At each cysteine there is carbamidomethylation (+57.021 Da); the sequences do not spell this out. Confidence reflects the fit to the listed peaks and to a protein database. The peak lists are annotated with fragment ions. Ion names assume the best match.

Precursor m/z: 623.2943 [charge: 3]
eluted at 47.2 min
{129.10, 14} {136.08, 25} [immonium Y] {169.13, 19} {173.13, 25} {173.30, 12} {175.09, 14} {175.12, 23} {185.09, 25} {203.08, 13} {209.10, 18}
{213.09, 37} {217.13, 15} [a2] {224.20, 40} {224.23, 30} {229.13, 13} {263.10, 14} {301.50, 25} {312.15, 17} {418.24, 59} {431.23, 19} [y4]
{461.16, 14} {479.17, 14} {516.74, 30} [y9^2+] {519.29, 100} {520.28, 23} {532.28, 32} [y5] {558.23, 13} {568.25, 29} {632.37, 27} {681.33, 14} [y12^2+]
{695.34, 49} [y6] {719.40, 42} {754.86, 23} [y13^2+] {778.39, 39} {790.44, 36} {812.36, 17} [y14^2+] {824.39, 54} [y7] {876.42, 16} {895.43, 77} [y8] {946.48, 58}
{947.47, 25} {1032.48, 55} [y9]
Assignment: FPDFDTIHAEYTGQRA
Match confidence: very strong
PTMs: none
Formula: C84H118N22O27
Calculated monoisotopic mass: 1866.8537 Da
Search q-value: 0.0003
Order not shown by the fragments: F1-P2, D5-I7, G13-A16
Likely also present: AMVEHPIPAMASITGSVR [z=3] - y1 175.12, b2 203.08, b5 568.25, y6 632.37, y7 719.40, b7 778.39, y8 790.44, b9 946.48

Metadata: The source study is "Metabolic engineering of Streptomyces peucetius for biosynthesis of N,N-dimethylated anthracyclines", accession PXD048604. Biological source: Streptomyces peucetius subsp. caesius. The digestion used trypsin. MS instrument: Q Exactive HF | fragmentation: HCD.